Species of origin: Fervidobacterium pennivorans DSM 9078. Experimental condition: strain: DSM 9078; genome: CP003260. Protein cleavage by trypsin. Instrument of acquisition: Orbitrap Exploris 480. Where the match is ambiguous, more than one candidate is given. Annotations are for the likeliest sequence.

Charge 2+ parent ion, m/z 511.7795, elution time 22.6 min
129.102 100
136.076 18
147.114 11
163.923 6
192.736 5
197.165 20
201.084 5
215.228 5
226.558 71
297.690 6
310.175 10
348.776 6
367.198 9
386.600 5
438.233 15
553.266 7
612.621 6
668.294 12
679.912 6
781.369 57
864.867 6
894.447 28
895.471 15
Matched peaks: y1-H2O at 129.10; y7 at 781.37; y8 at 894.45; imm. Y at 136.08; y4 at 438.23; y6 at 668.29; y1 at 147.11; y2 at 310.18; y3 at 367.20; y5 at 553.27
Ranking: {"KILDDAGYK": "99%"}
Mods: none
Chemical formula: C46H75N11O15
Mass error: +0.0 ppm
Intensity explained: 62%
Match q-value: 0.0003
From protein: ABC-type dipeptide transport system, periplasmic component (Ferpe_0409, H9UAK6)
Protein's organism: Fervidobacterium pennivorans
Order not fixed by the main ion series: none